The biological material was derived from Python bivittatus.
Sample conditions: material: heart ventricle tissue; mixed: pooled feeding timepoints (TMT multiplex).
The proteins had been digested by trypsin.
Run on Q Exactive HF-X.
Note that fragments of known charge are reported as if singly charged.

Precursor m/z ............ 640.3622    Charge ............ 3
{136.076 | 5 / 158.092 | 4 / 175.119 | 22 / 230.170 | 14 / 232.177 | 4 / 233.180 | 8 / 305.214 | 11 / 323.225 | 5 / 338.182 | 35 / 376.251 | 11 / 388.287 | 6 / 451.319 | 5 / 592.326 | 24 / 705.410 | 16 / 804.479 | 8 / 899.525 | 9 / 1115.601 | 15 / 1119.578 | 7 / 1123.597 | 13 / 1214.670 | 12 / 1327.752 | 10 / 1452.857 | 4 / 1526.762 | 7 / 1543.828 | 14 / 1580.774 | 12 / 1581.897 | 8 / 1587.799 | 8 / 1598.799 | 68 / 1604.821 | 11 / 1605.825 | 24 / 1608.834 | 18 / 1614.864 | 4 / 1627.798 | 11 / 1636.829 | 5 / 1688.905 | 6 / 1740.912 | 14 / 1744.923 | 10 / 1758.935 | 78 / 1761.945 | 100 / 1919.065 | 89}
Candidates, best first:
1. [+304.2071]-ASEIVSEK[+304.2071]EYR (confidence 99%)
Explained intensity: 41%
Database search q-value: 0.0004
From protein: Nebulette isoform X1 (NEBL, A0A9F2NVJ8)
Location: 475-485
Organism: Python bivittatus
Measured neutral mass: 1918.065 Da
Peaks accounted for: 136.076 (immonium Y); 158.092 (y1-NH3+); 175.119 (y1+); 305.214 (cleaved tag); 338.182 (y2+); 376.251 (b1+); 592.326 (b3+); 705.410 (b4+); 804.479 (b5+); 899.525 (y4+); 1115.601 (y6+); 1214.670 (y7+); 1327.752 (y8+); 1452.857 (b8+); 1543.828 (y10+); 1581.897 (b9+); 1919.065 (p+)